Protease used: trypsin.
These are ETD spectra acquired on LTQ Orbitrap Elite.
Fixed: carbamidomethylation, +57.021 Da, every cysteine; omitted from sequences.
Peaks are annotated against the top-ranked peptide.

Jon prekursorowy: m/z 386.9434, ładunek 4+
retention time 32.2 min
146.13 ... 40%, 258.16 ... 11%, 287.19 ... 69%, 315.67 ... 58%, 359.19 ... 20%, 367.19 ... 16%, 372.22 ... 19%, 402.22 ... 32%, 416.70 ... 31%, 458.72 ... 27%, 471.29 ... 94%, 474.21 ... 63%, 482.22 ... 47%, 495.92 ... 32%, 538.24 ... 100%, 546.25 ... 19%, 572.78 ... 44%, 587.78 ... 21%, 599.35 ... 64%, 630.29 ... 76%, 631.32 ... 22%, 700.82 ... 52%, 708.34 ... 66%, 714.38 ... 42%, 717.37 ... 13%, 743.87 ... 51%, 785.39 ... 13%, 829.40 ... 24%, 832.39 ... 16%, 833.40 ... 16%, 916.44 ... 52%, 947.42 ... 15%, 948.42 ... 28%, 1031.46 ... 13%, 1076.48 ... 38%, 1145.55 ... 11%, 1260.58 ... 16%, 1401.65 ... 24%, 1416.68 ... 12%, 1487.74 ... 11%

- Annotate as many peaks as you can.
  287.19 z2 +RK | 402.22 z3 +D | 258.16 z4²⁺ +L | 315.67 z5²⁺ +D | 717.37 z6 +S | 359.19 z6²⁺ | 832.39 z7 +D | 416.70 z7²⁺ | 947.42 z8 +D | 474.21 z8²⁺ | 538.24 z9²⁺ +Q | 587.78 z10²⁺ +V | 700.82 z12²⁺ +EP | 146.13 c1 +K | 372.22 c3 +EP | 471.29 c4 +V | 599.35 c5 +Q | 714.38 c6 +D | 829.40 c7 +D | 916.44 c8 +S | 458.72 c8²⁺ | 1031.46 c9 +D | 572.78 c10²⁺ +L | 630.29 c11²⁺ +D | 708.34 c12²⁺ +R | 833.40 z7+H | 948.42 z8+H | 1076.48 z9+H | 1401.65 z12+H

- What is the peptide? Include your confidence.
  KEPVQDDSDLDRK (99%)

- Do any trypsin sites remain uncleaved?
  Cleavage did not occur after K1 and R12; the total is 2.

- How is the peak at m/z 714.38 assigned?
  m/z 714.38 is identified as c6, representing the first 6 residues (KEPVQD), charge 1+.

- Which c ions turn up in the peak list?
  c1, c3, c4, c5, c6, c7, c8, c9, c10, c11 and c12.